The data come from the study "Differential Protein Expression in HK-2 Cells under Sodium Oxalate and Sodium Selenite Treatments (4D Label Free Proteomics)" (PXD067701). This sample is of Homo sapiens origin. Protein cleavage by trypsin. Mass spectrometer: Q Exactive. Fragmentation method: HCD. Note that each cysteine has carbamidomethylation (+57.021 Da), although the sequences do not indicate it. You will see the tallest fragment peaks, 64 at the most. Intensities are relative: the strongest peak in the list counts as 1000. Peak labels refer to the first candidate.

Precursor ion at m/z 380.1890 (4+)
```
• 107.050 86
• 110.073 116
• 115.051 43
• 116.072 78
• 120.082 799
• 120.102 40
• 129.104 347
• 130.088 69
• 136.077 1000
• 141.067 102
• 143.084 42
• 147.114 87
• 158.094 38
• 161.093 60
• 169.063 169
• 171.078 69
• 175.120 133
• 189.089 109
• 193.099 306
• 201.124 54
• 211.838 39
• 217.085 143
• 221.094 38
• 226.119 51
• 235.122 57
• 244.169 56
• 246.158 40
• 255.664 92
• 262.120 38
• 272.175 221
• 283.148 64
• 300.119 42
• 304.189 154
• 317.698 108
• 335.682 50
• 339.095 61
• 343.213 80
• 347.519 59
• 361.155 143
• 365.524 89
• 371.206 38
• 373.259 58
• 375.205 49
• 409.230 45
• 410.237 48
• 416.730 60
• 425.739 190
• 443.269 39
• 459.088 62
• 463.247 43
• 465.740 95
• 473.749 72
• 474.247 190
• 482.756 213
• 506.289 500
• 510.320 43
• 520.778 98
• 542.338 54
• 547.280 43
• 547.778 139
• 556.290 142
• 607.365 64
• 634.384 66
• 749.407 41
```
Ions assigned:
175.120	y1
272.175	y2
409.230	y3
506.289	y4
634.384	y5
317.698	y5(2+)
749.407	y6
375.205	y6(2+)
425.739	y7(2+)
482.756	y8(2+)
556.290	y9(2+)
158.094	y1-NH3
416.730	y7-H2O(2+)
473.749	y8-H2O(2+)
474.247	y8-NH3(2+)
547.280	y9-H2O(2+)
547.778	y9-NH3(2+)
169.063	b2-H2O
115.051	int GG
189.089	int TD-CO
193.099	int GY-CO
217.085	int TD
221.094	int GY
235.122	int PH
262.120	int FN
110.073	Imm-H
120.082	Imm-F
136.077	Imm-Y
Putative peptide: EGGYFNTDKPHPR
Posterior probability: 99%
Elemental formula: C67H96N20O21 | Cleavages seen: 9 of 12 | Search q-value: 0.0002 | Species: Homo sapiens | Observed mass: 1516.727 Da | Order taken from the database: E1-Y4